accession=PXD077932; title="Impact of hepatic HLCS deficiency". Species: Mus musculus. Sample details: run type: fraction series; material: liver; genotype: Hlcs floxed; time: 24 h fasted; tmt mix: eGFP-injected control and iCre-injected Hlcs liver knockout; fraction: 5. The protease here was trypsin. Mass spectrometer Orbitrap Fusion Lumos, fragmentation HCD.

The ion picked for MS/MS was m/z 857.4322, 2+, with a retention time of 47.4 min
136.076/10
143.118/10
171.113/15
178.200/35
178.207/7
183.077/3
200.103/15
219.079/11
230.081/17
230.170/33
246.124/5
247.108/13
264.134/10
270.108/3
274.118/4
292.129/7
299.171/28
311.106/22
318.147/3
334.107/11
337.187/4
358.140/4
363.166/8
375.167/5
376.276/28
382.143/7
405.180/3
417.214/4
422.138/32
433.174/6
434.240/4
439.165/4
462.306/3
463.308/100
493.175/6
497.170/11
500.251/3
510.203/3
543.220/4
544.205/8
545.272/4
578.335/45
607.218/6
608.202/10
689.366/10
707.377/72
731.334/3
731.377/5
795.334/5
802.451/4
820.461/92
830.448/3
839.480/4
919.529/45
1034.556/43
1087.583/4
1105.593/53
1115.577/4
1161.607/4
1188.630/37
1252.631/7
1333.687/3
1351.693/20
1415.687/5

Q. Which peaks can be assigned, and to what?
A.
| m/z | ion |
|---|---|
| 463.31 | y2 |
| 820.46 | y5 |
| 707.38 | y4 |
| 1105.59 | y8 |
| 919.53 | y6 |
| 578.34 | y3 |
| 1034.56 | y7 |
| 1188.63 | y9-CH4SO |
| 230.17 | cleaved tag |
| 376.28 | y1 |
| 299.17 | b3 |
| 311.11 | int YM[Oxidation] |
| 1351.69 | y10-CH4SO |
| 171.11 | b2 |
| 200.10 | int AQ |
| 497.17 | int YM[Oxidation]AD |
| 334.11 | int M[Oxidation]AD |
| 219.08 | int M[Oxidation]A |
| 264.13 | int QY-CO |
| 689.37 | y4-H2O |
| 136.08 | imm. Y |
| 143.12 | a2 |
| 363.17 | int AQY |
| 1252.63 | y9 |
| 382.14 | int YM[Oxidation]A |
| 292.13 | int QY |
| 433.17 | int M[Oxidation]ADV |
| 1415.69 | y10 |
| 795.33 | b7 |
| 545.27 | b5-CH4SO |
| 439.17 | int QYM[Oxidation] |
| 802.45 | y5-H2O |
| 1087.58 | y8-H2O |
| 510.20 | int AQYM[Oxidation] |
| 731.33 | b7-CH4SO |

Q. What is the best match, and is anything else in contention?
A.
1. VAQYM[Oxidation]ADVLEDSK[TMT6plex] (prob. 0.99)